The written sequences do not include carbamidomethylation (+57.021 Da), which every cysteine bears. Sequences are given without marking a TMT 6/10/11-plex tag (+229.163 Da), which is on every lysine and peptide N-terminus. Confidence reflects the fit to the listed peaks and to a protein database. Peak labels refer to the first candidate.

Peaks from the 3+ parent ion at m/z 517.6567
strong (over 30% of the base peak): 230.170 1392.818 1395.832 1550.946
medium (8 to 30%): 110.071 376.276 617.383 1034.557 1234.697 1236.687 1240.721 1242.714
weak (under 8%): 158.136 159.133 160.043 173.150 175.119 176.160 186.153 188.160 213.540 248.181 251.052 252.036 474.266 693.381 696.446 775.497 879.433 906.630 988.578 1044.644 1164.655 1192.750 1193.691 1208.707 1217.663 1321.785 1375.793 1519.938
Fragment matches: 376.276 y1, 1192.750 y6, 1550.946 precursor, 230.170 whole tag
Proposed peptide: ETMLNKK
Match confidence: medium, 65%
Runners-up: EM(ox)ALQKK, very low, 25%

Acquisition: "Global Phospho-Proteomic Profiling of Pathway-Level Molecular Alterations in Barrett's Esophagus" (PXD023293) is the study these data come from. The sample was sourced from Homo sapiens. Recorded for this sample: material: esophageal biopsy; multiplexed: Barrett's esophagus, paired adjacent normal and non-Barrett's control biopsies. The peptides come from proteins digested with trypsin. Recorded on Q Exactive HF-X. Where isotope peaks gave a fragment's charge, it was converted to its singly charged m/z.